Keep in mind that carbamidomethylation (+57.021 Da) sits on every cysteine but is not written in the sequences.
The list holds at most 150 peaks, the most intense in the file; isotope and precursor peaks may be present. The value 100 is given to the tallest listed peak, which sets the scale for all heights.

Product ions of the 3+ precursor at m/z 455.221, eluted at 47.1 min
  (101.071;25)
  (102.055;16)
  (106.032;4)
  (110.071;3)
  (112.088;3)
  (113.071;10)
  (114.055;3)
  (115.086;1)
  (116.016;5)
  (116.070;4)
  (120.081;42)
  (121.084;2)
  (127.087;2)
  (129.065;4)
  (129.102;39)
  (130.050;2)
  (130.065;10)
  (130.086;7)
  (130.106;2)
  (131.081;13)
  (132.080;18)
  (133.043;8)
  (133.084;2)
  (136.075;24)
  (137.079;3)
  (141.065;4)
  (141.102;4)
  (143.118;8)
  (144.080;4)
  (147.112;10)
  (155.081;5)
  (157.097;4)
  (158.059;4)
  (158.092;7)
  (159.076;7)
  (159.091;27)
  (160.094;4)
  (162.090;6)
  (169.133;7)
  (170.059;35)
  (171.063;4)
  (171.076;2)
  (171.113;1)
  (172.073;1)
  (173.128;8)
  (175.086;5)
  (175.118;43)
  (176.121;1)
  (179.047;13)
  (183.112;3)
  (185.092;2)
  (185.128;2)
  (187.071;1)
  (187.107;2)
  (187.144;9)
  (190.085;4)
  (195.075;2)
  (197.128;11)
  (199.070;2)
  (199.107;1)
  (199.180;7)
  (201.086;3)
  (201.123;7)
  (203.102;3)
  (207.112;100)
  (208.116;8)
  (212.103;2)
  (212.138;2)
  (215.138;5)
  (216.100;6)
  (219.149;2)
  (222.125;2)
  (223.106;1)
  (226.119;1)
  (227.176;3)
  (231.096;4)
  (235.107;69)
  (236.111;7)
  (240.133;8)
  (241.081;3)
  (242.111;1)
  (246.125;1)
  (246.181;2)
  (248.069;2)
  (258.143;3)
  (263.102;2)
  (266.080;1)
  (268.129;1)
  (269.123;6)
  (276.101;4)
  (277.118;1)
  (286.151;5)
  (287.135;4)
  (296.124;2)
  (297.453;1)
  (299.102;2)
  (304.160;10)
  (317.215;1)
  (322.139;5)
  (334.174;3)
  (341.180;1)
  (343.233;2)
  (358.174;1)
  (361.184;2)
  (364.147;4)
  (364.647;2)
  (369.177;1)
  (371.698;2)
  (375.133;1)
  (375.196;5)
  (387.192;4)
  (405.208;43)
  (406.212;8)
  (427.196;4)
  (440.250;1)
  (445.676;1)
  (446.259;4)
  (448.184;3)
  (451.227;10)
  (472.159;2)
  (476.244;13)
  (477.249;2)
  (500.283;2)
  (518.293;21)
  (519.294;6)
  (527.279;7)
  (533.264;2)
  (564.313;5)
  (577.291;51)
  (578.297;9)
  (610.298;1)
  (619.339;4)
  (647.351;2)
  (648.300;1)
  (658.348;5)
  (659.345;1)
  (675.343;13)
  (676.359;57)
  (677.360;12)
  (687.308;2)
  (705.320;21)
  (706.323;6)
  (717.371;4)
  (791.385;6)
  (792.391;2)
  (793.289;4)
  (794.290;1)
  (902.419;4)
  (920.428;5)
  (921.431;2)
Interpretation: WEKEDGTLTER - secure, 99%
Modifications: none
Elemental formula: C58H90N16O22
Intensity explained: 26%
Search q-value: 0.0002
Protein match: Titin isoform X1 (ttn.1, A0AC58GHJ4)
Species: Danio rerio
Precursor neutral mass: 1362.641 Da
Order not fixed by the main ion series: W1-K3
Interpreted peaks: 175.12 y1 | 304.16 y2 | 405.21 y3 | 518.29 y4 | 619.34 y5 | 676.36 y6 | 791.39 y7 | 920.43 y8 | 287.14 b4++ | 158.09 y1-NH3 | 286.15 y2-H2O | 500.28 y4-H2O | 658.35 y6-H2O | 902.42 y8-H2O | 427.20 b3-NH3 | 102.06 Imm-E | 112.09 Imm-R-NH3 | 159.09 Imm-W | 160.09 Imm-W M+1 | 176.12 y1 M+1 | 406.21 y3 M+1 | 519.29 y4 M+1 | 677.36 y6 M+1 | 792.39 y7 M+1 | 921.43 y8 M+1

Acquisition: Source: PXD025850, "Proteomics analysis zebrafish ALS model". The origin of the sample is Danio rerio. Experimental condition: material: whole larvae; time: 6 days post fertilization. The digest was prepared with trypsin. The spectra were recorded on Q Exactive.